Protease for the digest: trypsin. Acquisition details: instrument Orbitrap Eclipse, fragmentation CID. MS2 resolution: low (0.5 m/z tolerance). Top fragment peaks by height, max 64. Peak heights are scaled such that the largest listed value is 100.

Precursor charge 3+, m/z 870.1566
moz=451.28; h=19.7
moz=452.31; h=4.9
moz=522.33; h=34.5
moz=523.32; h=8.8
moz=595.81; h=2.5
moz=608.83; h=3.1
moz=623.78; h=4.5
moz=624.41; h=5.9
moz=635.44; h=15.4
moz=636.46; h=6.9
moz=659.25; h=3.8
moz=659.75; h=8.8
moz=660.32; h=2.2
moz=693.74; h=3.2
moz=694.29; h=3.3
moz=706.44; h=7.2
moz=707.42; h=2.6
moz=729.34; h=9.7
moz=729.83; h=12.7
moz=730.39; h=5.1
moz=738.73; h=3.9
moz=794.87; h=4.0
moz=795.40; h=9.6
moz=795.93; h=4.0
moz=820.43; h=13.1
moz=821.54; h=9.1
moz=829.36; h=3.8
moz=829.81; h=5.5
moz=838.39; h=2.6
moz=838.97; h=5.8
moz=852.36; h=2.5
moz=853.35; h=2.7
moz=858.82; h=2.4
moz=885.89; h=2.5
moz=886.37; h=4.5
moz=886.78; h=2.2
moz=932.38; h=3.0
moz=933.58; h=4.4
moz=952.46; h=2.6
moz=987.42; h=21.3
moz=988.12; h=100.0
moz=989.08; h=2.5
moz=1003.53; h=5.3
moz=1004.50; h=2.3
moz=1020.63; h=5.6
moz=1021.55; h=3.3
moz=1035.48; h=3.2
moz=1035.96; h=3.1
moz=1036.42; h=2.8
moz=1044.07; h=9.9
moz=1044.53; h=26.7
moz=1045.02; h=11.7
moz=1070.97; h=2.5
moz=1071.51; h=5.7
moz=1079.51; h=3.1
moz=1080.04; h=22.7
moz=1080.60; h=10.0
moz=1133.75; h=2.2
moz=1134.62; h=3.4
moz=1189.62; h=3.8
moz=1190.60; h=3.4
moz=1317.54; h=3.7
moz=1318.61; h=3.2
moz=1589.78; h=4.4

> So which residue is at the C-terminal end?
Lysine, i.e. K.

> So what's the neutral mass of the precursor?
Neutral mass: 2607.448 Da; formula: (m/z − 1.00728) × 3.

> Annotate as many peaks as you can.
y1 +K(tmtpro) (451.28); y2 +A (522.33); y3 +I (635.44); y4 +A (706.44); y5 +N (820.43); y6 +L (933.58); y7 +S (1020.63); y8 +L (1133.75); b5 (932.38); b6 +A (1003.53); b8 +DA (1189.62); b10 +GA (1317.54); b10²⁺ (659.75); b13²⁺ +SAL (795.40); b14²⁺ +S (838.39); b17²⁺ +LNA (987.42); b18²⁺ +I (1044.53); b19²⁺ +A (1080.04); b12-H2O²⁺ (729.34); y1 13C (452.31); y2 13C (523.32); y3 13C (636.46); y4 13C (707.42); b6 13C (1004.50); y7 13C (1021.55); b8 13C (1190.60); b10 13C (1318.61)

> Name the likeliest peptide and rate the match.
(tmtpro)-AWEQIADAGASALSLNAIAK(tmtpro), very strong

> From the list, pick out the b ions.
b5, b6, b8, b10, b13, b14, b17, b18 and b19.

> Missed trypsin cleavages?
No, none.

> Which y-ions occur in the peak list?
y1, y2, y3, y4, y5, y6, y7 and y8.

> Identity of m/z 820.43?
Identity of m/z 820.43: y5 - the last 5 residues (NAIAK), charge 1+.